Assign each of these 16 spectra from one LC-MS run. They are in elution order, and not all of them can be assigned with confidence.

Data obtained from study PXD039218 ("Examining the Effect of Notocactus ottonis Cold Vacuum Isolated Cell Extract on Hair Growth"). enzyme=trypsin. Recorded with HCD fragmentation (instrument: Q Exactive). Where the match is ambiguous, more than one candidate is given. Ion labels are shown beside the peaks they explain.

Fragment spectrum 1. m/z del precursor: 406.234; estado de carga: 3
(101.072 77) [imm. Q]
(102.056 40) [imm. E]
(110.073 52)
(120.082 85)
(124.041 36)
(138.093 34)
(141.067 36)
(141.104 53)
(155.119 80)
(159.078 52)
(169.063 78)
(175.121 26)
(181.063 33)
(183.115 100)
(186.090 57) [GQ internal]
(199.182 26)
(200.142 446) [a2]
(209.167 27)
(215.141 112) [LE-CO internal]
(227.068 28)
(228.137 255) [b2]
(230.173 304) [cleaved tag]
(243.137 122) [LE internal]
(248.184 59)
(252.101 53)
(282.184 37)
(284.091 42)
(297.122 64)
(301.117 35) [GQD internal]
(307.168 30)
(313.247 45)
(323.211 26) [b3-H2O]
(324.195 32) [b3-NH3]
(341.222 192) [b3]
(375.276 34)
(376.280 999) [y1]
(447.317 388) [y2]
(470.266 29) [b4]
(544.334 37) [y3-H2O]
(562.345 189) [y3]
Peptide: NLLEGQDAK[TMT6plex] [99%]
Calculated mass: 1215.6662 Da | Share of listed intensity explained: 75% | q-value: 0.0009

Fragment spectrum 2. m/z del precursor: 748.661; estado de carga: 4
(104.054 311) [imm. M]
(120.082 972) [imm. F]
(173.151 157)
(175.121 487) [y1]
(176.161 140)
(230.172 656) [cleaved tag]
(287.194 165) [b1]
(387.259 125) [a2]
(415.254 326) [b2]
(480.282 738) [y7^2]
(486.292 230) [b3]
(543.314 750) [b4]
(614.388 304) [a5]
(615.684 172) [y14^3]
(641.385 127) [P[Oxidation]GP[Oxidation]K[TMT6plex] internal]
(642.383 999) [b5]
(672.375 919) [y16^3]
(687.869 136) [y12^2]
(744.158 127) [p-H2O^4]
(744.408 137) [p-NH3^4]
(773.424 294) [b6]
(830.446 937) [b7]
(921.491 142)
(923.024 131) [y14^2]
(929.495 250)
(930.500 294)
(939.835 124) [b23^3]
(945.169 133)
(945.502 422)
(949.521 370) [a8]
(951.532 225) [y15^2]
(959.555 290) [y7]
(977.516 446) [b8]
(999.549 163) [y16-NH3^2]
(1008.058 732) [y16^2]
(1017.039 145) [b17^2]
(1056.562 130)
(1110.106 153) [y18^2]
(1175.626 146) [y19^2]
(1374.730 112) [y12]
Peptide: [TMT6plex]-GQAGVMGFP[Oxidation]GP[Oxidation]K[TMT6plex]GTAGEP[Oxidation]GK[TMT6plex]AGER [75%] or anything else [25%]

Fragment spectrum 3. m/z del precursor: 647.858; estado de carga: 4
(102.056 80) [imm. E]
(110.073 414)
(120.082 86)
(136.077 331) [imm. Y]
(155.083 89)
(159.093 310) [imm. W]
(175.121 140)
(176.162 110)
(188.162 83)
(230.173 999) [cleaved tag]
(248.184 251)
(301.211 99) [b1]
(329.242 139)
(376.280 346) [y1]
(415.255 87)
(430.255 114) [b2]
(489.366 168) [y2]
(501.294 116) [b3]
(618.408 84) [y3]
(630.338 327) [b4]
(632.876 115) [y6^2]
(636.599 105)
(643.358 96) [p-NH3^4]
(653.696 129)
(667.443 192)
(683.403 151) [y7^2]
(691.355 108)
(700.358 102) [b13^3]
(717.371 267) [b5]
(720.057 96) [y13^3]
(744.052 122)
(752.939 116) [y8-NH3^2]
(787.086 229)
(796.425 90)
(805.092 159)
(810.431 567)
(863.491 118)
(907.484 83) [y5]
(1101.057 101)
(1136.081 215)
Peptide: [TMT6plex]-AEAESWYRTK[TMT6plex]C[Carbamidomethyl]EEIK[TMT6plex] at M+1 [99%]
Calculated mass: 2586.3721 Da | Share of listed intensity explained: 53% | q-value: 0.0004

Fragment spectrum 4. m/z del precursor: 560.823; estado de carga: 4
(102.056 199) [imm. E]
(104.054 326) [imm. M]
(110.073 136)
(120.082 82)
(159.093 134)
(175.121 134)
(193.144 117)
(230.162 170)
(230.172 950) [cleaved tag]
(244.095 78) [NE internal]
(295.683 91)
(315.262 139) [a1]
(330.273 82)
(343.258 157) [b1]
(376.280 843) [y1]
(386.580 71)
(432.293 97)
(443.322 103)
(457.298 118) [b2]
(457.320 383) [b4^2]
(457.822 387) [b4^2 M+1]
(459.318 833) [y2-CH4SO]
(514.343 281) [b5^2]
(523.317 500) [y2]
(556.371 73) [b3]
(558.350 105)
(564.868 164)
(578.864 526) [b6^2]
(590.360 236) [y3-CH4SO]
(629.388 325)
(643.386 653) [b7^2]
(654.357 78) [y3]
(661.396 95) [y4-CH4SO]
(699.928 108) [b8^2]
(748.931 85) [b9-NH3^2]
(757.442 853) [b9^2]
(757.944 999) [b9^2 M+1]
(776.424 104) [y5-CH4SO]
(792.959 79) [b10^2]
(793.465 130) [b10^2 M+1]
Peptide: [TMT6plex]-LNVK[TMT6plex]NEELDAMM[Oxidation]K[TMT6plex] at M+2 [98%]
Calculated mass: 2237.2368 Da | Share of listed intensity explained: 84% | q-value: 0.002

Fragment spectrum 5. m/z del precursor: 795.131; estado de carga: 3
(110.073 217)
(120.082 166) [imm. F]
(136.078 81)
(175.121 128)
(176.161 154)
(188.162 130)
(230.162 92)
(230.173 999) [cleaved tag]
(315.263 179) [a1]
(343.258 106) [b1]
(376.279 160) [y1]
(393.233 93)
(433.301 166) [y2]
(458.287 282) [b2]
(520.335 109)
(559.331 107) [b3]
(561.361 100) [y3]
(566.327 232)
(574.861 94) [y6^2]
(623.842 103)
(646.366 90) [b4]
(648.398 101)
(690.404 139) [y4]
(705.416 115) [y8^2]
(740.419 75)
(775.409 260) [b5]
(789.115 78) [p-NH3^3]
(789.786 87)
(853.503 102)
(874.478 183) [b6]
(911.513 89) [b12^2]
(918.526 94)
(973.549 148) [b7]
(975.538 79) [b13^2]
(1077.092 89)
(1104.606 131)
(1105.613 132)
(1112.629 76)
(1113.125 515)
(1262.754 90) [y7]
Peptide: [TMT6plex]-LDTSEVVFNTK[TMT6plex]EQGK[TMT6plex] at M+1 [99%]
Calculated mass: 2381.3411 Da | Share of listed intensity explained: 57% | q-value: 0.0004

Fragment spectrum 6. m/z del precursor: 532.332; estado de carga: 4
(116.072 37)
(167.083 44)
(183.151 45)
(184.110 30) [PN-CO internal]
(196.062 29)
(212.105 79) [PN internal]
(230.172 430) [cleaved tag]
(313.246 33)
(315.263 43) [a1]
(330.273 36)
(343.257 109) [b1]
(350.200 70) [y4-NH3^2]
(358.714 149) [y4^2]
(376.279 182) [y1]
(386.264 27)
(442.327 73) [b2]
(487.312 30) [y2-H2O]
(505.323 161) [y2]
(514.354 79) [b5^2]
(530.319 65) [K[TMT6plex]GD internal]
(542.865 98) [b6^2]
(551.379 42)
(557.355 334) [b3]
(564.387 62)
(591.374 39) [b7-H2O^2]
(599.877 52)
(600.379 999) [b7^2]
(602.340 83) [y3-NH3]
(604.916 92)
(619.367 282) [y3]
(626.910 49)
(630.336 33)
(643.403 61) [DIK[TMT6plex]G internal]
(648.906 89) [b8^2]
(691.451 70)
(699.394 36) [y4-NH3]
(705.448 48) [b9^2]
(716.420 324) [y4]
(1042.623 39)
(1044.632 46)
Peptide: [TMT6plex]-LVDIK[TMT6plex]GDPIPNEK[TMT6plex] at M+1 [99%]
Calculated mass: 2124.2763 Da | Share of listed intensity explained: 84% | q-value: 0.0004

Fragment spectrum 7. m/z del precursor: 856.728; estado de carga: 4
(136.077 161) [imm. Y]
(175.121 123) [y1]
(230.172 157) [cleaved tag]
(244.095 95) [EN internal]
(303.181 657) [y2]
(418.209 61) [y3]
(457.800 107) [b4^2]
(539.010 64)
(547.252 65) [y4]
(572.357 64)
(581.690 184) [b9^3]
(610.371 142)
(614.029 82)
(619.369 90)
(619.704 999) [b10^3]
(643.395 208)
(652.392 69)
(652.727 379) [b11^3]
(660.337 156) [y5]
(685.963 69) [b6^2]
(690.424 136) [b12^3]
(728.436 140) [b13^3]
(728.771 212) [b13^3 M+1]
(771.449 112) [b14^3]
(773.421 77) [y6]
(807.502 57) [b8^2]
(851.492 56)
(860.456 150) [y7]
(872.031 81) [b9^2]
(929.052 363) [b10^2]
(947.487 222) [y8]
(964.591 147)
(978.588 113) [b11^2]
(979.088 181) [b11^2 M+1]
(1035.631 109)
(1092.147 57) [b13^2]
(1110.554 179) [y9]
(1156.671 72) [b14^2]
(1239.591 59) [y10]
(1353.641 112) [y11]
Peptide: [TMT6plex]-K[TMT6plex]QAQVK[TMT6plex]ENENVINEYSSILEDQR at M+2 [99%]
Calculated mass: 3420.8457 Da | Share of listed intensity explained: 84% | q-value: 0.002

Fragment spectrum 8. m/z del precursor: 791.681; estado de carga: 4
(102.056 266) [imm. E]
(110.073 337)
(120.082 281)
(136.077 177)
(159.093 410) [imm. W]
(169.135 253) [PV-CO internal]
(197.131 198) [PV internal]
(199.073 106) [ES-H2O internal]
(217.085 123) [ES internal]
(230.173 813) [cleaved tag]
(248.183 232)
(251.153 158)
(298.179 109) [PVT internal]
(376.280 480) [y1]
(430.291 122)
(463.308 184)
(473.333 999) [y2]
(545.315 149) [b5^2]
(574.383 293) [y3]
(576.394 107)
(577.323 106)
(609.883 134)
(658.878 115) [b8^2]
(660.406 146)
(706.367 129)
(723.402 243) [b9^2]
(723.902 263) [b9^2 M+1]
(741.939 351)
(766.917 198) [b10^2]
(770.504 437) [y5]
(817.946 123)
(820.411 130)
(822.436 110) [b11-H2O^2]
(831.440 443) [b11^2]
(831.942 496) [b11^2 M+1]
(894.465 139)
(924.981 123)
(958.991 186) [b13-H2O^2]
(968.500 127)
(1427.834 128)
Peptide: [TMT6plex]-VK[TMT6plex]C[Carbamidomethyl]ENLGGESEWSEISEPVTPK[TMT6plex] at M+1 [90%]
Calculated mass: 3161.6523 Da | Share of listed intensity explained: 67% | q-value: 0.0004

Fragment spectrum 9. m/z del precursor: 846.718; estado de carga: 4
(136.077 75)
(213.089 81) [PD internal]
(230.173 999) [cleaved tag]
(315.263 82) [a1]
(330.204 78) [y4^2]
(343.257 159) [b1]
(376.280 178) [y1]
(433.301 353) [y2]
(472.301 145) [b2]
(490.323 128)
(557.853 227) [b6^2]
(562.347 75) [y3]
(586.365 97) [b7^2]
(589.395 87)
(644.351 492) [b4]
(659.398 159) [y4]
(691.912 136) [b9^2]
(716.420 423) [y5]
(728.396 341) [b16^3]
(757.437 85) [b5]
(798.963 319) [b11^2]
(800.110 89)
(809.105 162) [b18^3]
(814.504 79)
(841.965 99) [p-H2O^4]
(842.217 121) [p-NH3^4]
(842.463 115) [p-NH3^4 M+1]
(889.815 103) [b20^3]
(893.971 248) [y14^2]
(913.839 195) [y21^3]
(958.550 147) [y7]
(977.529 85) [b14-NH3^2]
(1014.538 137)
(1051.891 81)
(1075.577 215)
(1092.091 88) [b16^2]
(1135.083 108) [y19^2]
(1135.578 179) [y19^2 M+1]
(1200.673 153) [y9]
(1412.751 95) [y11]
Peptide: [TMT6plex]-LEGDLK[TMT6plex]GPNVDMSRPDIEIEGPEGK[TMT6plex] at M+1 [99%]
Calculated mass: 3381.8059 Da | Share of listed intensity explained: 88% | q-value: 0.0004

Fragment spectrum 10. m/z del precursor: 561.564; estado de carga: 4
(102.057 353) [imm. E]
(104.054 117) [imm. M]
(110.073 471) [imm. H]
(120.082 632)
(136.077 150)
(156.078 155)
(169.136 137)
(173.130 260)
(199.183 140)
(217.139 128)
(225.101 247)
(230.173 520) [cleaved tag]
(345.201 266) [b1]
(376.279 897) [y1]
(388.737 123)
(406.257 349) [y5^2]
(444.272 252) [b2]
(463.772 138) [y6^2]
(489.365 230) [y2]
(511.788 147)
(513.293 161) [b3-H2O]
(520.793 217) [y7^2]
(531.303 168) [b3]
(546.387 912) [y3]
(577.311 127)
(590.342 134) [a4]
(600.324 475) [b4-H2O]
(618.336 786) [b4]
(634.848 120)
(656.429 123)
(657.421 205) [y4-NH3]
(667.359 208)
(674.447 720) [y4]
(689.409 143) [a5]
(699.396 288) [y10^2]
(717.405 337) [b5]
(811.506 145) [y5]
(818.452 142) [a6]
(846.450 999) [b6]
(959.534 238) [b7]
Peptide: [TMT6plex]-DVSSVELLMNN[Deamidated]HQGIK[TMT6plex] [80%] or [TMT6plex]-DVSSVELLMN[Deamidated]NHQGIK[TMT6plex] [15%]
Same sequence; the site is what is uncertain.

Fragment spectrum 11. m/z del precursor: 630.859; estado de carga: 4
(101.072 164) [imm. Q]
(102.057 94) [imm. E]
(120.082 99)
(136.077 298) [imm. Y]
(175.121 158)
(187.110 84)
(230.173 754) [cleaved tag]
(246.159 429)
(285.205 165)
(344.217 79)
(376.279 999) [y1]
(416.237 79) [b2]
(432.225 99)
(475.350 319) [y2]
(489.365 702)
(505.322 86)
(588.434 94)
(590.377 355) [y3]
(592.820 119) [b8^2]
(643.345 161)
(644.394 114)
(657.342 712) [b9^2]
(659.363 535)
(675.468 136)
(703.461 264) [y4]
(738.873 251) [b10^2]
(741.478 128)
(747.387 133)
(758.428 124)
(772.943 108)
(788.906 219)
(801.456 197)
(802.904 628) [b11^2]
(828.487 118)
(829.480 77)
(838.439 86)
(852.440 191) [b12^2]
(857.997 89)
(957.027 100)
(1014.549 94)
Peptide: [TMT6plex]-ADLERQNQEYQVLLDVK[TMT6plex] at M+1 [99%]
Calculated mass: 2518.3797 Da | Share of listed intensity explained: 54% | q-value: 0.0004

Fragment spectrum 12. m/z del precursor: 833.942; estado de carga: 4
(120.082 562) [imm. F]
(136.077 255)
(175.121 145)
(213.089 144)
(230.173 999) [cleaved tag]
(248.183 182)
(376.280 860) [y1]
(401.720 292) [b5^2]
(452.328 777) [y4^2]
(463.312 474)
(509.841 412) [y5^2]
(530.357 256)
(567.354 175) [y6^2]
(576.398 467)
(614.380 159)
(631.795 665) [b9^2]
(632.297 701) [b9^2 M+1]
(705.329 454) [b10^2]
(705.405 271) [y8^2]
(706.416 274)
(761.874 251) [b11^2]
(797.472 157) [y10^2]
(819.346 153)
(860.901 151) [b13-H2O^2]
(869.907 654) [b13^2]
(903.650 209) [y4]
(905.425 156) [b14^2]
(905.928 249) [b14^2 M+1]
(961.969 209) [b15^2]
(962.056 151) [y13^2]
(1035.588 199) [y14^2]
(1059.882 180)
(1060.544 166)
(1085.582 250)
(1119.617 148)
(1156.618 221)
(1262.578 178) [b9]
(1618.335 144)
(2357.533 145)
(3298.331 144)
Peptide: [TMT6plex]-DSVRDSEEDFLTDAIFEDDGIK[TMT6plex]K[TMT6plex] at M+1 [99%]
Calculated mass: 3330.7076 Da | Share of listed intensity explained: 69% | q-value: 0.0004

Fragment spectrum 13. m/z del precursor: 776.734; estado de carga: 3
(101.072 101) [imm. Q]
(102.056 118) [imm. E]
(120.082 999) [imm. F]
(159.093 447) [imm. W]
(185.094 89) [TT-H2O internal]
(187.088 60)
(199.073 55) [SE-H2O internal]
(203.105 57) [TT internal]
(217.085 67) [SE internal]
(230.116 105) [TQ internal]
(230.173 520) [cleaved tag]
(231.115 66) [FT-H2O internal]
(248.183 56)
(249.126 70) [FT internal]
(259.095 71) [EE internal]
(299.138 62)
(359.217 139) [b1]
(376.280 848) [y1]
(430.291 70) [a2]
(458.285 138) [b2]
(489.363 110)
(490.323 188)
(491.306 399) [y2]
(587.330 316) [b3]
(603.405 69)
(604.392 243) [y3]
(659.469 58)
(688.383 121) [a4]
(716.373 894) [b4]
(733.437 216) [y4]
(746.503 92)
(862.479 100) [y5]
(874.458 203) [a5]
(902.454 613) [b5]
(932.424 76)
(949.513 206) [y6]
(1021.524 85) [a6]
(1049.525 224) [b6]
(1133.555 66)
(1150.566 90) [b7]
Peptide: [TMT6plex]-EVEEWFTTQSEELN[Deamidated]K[TMT6plex] [98%]
Calculated mass: 2327.1575 Da | Share of listed intensity explained: 90% | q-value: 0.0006

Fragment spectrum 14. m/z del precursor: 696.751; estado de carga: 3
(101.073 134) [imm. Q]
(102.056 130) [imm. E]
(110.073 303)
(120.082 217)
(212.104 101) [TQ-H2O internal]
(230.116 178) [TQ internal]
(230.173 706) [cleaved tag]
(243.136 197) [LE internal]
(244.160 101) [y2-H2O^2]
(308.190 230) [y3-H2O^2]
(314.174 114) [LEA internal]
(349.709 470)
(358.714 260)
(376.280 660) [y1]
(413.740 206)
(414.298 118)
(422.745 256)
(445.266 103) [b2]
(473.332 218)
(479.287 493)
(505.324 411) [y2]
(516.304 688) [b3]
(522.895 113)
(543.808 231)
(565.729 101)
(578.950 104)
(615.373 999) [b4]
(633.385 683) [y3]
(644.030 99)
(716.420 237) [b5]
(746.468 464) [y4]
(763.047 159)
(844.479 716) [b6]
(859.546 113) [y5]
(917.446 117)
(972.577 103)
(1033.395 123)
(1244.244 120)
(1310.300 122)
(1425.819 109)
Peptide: [TMT6plex]-SQAVTQLEAAILQEK[TMT6plex] at M+1 [99%]
Calculated mass: 2086.2040 Da | Share of listed intensity explained: 63% | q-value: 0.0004

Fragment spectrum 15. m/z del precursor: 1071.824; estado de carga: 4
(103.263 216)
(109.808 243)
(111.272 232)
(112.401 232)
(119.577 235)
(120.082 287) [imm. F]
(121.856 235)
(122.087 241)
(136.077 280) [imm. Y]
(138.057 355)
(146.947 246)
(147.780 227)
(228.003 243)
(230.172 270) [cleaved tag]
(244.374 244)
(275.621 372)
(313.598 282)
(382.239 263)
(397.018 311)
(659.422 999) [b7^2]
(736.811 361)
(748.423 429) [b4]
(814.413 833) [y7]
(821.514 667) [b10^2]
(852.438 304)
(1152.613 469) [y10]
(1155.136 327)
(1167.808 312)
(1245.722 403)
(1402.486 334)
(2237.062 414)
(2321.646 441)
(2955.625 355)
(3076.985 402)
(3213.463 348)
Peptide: [TMT6plex]-QVYQIVK[TMT6plex]PLNPNFC[Carbamidomethyl]FLQC[Carbamidomethyl]TSAYPLQPEDANLR at M+2 [60%] or anything else [40%]

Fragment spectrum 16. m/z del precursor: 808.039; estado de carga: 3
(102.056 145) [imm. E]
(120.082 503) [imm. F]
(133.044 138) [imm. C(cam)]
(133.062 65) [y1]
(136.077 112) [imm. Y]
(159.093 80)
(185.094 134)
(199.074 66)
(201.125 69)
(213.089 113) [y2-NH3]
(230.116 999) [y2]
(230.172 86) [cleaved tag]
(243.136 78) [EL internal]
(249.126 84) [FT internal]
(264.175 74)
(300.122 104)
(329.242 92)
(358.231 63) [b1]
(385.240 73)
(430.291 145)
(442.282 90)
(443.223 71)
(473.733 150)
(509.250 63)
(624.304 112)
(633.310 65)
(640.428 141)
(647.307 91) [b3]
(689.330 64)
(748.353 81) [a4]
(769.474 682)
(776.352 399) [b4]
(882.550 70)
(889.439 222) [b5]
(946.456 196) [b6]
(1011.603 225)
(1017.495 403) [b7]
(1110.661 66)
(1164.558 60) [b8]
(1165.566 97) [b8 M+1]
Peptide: [TMT6plex]-QC[Carbamidomethyl]EELGAFTESMVVYGC[Carbamidomethyl]PN at M+2 [99%]
Calculated mass: 2419.0697 Da | Share of listed intensity explained: 60% | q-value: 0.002